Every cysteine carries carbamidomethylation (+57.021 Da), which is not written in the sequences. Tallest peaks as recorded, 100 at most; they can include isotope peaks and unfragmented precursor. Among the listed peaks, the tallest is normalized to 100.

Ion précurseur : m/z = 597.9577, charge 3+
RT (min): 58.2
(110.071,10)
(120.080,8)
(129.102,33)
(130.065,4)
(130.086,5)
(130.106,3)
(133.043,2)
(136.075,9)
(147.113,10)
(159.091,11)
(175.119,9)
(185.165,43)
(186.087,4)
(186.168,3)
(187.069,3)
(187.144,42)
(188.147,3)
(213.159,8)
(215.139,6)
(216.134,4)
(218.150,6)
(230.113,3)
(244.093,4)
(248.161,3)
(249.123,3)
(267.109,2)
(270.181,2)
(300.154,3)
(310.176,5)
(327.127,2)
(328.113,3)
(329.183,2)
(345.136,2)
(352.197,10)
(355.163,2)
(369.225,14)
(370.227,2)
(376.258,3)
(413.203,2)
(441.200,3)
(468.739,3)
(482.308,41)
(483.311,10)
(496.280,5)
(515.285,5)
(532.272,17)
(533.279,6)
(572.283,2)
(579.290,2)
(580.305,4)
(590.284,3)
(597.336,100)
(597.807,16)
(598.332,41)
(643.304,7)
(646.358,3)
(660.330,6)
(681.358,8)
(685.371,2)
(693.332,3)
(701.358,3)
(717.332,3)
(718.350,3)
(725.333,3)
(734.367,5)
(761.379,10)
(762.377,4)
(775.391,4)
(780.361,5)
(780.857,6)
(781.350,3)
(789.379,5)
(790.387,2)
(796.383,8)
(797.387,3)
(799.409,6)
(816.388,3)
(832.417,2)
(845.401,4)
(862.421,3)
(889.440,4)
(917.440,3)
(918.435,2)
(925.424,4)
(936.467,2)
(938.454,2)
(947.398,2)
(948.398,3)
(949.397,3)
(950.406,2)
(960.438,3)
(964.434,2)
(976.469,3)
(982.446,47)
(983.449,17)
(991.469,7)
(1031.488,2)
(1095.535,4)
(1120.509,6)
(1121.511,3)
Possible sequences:
* TIQDTLEEQNEDKTK | secure, 99%
Mods: none; Elemental formula: C73H122N20O32; Theoretical neutral mass: 1790.8534 Da; Intensity explained: 19%; Cleavages seen: 9 of 14; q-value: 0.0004; Species: Mus musculus
Fragment assignments: 129.10 y1-H2O, 130.09 y1-NH3, 130.11 y1-H2O M+1, 147.11 y1, 187.14 a2, 188.15 a2 M+1, 215.14 b2, 248.16 y2, 376.26 y3, 441.20 b4-NH3, 717.33 y6-NH3, 725.33 y12++, 734.37 y6, 780.36 y13-H2O++, 780.86 y13-NH3++, 845.40 y7-NH3, 862.42 y7, 991.47 y8, 1120.51 y9, 1121.51 y9 M+1
Apparently also in the isolation window: SKGELWDSGATQGQEAK (3+), giving 216.13 b2, 218.15 y2, 515.29 b5, 532.27 y5, 660.33 y6, 701.36 b6, 761.38 y7, 816.39 b7, 832.42 y8, 889.44 y9, 960.44 b9, 976.47 y10

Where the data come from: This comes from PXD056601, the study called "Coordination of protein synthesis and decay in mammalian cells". The sample was taken from Mus musculus. Protease: trypsin. Data were collected with HCD fragmentation on Orbitrap Exploris 480.